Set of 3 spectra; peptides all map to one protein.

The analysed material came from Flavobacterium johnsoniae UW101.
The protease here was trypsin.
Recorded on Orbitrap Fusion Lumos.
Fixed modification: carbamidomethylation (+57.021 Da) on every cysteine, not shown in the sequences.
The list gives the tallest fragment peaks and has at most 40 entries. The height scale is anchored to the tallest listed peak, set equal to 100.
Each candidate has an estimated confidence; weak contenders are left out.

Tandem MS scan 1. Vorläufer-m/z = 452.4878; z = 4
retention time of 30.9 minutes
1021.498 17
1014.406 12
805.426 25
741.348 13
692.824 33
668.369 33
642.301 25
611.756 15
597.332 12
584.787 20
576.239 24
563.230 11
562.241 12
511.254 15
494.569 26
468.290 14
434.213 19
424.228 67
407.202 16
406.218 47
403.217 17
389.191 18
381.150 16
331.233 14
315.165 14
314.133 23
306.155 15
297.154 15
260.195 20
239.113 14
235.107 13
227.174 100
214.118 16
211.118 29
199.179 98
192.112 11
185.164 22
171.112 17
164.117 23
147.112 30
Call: ILVPTDFSEHAEHALK
How sure: 99%
Fragment assignments:
y1 +K: 147.112
y2 +L: 260.195
y3 +A: 331.233
y4 +H: 468.290
y5 +E: 597.332
y6 +A: 668.369
y7 +H: 805.426
y7^2+: 403.217
y9 +SE: 1021.498
y9^2+: 511.254
y10^2+ +F: 584.787
y11^2+ +D: 642.301
y12^2+ +T: 692.824
y13^2+ +P: 741.348
y13^3+: 494.569
b2 +IL: 227.174
a2: 199.179
internal-FS: 235.107
internal-PTD: 314.133

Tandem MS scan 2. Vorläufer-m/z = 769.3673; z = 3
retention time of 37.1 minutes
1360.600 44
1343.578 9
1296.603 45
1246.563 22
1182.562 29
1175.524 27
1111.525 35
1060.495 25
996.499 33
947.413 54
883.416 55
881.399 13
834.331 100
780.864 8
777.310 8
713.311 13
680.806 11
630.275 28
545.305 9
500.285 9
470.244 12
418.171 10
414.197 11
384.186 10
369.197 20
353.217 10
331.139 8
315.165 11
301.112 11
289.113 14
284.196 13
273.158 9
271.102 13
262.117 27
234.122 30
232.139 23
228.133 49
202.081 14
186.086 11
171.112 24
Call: GIINFSNSINADIIGM[+15.9949]CTHGR
How sure: 99%
Fragment assignments:
y2 +GR: 232.139
y3 +H: 369.197
y4 +T: 470.244
y5 +C: 630.275
y6 +M[+15.9949]: 777.310
y7 +G: 834.331
y8 +I: 947.413
y9 +I: 1060.495
y10 +D: 1175.524
y11 +A: 1246.563
y12 +N: 1360.600
y12^2+: 680.806
y14^2+ +SI: 780.864
y16^2+ +SN: 881.399
b2 +GI: 171.112
b3 +I: 284.196
b5 +NF: 545.305
y6-CH4SO: 713.311
y8-CH4SO: 883.416
y9-CH4SO: 996.499
y10-CH4SO: 1111.525
y11-CH4SO: 1182.562
y12-CH4SO: 1296.603
y12-NH3: 1343.578
internal-NA: 186.086
internal-SN: 202.081
internal-IN: 228.133
internal-NF-CO: 234.122
internal-NF: 262.117
internal-SNS-H2O: 271.102
internal-SNS: 289.113
internal-NAD: 301.112
internal-NSI: 315.165
internal-INAD: 414.197

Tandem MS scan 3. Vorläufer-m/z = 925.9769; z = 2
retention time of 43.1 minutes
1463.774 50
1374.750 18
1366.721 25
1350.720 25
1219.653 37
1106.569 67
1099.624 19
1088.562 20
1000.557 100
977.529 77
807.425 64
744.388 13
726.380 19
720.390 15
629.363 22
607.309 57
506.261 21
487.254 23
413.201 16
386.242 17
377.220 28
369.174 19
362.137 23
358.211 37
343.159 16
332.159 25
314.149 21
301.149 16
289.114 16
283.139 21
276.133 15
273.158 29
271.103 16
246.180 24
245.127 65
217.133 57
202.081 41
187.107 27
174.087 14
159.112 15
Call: VSNSPFLEGISITEMVK
How sure: 99%
Fragment assignments:
y2 +VK: 246.180
y3 +M: 377.220
y4 +E: 506.261
y5 +T: 607.309
y6 +I: 720.390
y7 +S: 807.425
y9 +GI: 977.529
y10 +E: 1106.569
y11 +L: 1219.653
y12 +F: 1366.721
y13 +P: 1463.774
b2 +VS: 187.107
b3 +N: 301.149
y10-H2O: 1088.562
b3-H2O: 283.139
a2: 159.112
internal-SN-CO: 174.087
internal-SN: 202.081
internal-PF-CO: 217.133
internal-PF: 245.127
internal-SNS-H2O: 271.103
internal-SNS: 289.114
internal-SPF-H2O: 314.149
internal-SPF: 332.159
internal-PFL: 358.211
internal-TEM: 362.137
internal-PFLE: 487.254

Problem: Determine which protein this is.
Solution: UspA domain protein (Fjoh_1627, A5FJF6).

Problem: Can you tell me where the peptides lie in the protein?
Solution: ILVPTDFSEHAEHALK (4-19), VSNSPFLEGISITEMVK (71-87), GIINFSNSINADIIGMCTHGR (226-246).

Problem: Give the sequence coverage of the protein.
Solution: Sequence coverage: 54/274 residues, 20%.